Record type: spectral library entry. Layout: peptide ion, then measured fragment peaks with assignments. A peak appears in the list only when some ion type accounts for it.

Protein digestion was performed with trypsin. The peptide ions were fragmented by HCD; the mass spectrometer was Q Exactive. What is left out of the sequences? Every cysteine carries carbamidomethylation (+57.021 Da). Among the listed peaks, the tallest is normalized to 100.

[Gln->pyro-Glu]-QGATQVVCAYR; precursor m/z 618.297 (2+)
112.087;17% "immonium R-17"
136.075;61% "immonium Y"
158.092;20% "y1-17"
175.119;100% "y1"
212.102;29% "a3"
323.134;56% "b4-18"
341.145;32% "b4"
451.195;27% "b5-18"
469.205;17% "b5"
568.275;16% "b6"
569.249;55% "y4"
668.315;84% "y5"
767.385;65% "y6"
878.419;15% "y7-17"
895.448;20% "y7"
Assignment confidence: almost certain, 99%

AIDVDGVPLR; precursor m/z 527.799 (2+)
157.133;100% "a2"
175.119;30% "y1"
183.149;6% "internal PL-28"
185.128;47% "b2"
187.107;25% "internal DV-28"
197.128;4% "internal VP"
201.123;7% "internal ID-28"
211.145;4% "internal PL"
215.103;6% "internal DV"
229.118;8% "internal ID"
272.125;4% "internal VDG"
300.154;48% "b3"
368.230;23% "y3-17"
385.255;31% "y3"
387.149;4% "internal DVDG"
484.320;5% "y4"
541.345;85% "y5"
656.372;65% "y6"
755.441;29% "y7"
870.467;61% "y8"
Assignment confidence: almost certain, 99%

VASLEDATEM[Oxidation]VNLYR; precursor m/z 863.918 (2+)
143.118;36% "a2"
171.113;100% "b2"
175.118;76% "y1"
240.133;85% "b3-18"
258.143;86% "b3"
338.180;59% "y2"
565.308;73% "y4"
664.379;38% "y5"
747.411;40% "y6-64"
811.416;47% "y6"
876.459;48% "y7-64"
940.455;56% "y7"
977.503;66% "y8-64"
1041.498;74% "y8"
1048.539;67% "y9-64"
1112.551;38% "y9"
1163.567;94% "y10-64"
1227.560;74% "y10"
1292.607;76% "y11-64"
1356.610;61% "y11"
Assignment confidence: almost certain, 99%

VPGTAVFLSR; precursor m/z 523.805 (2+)
120.080;21% "immonium F"
169.133;27% "a2"
175.119;46% "y1"
197.128;20% "b2"
238.117;25% "internal PGT-18"
256.129;24% "internal PGT"
262.150;22% "y2"
327.166;15% "internal PGTA"
375.235;13% "y3"
388.227;13% "y7-18^2"
465.262;44% "y9-18^2"
474.267;45% "y9^2"
603.367;14% "y5-18"
621.372;41% "y5"
692.409;43% "y6"
793.452;40% "y7"
850.477;100% "y8"
947.534;30% "y9"
Assignment confidence: almost certain, 99%